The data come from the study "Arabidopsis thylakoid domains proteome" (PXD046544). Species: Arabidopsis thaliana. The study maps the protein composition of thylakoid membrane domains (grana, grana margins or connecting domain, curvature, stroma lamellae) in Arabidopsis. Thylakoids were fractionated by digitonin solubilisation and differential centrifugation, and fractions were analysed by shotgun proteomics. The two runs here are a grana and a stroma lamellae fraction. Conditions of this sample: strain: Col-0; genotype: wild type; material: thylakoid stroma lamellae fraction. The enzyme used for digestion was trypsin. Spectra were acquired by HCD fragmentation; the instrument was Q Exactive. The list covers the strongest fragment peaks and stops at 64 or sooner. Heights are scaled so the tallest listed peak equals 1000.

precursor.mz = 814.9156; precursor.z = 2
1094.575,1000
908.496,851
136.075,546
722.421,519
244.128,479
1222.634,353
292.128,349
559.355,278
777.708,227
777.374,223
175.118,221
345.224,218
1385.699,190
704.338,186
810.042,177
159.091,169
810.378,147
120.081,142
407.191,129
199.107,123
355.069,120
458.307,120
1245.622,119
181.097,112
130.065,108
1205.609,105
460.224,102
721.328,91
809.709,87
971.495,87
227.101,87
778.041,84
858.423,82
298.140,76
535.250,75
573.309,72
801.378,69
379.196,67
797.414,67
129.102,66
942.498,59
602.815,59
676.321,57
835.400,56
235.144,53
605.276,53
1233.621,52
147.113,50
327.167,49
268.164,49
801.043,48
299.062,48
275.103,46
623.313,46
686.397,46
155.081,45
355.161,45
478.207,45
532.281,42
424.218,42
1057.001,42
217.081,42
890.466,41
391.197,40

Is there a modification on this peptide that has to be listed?
None.

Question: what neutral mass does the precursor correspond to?
A neutral mass of 1627.817 Da follows from (m/z − 1.00728) × 2.

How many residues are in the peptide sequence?
Residue count: 13.

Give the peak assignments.
175.118: y1 +R | 345.224: y3 +GL | 458.307: y4 +I | 559.355: y5 +T | 722.421: y6 +Y | 908.496: y7 +W | 1094.575: y8 +W | 1222.634: y9 +Q | 1385.699: y10 +Y | 244.128: b3 +SGV | 407.191: b4 +Y | 535.250: b5 +Q | 721.328: b6 +W | 1205.609: y9-NH3 | 602.815: y9-H2O 2+ | 379.196: a4 | 292.128: internal YQ | 391.197: internal VYQ | 478.207: internal YQW | 136.075: imm(Y) | 159.091: imm(W)

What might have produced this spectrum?
SGVYQWWYTIGLR (99%)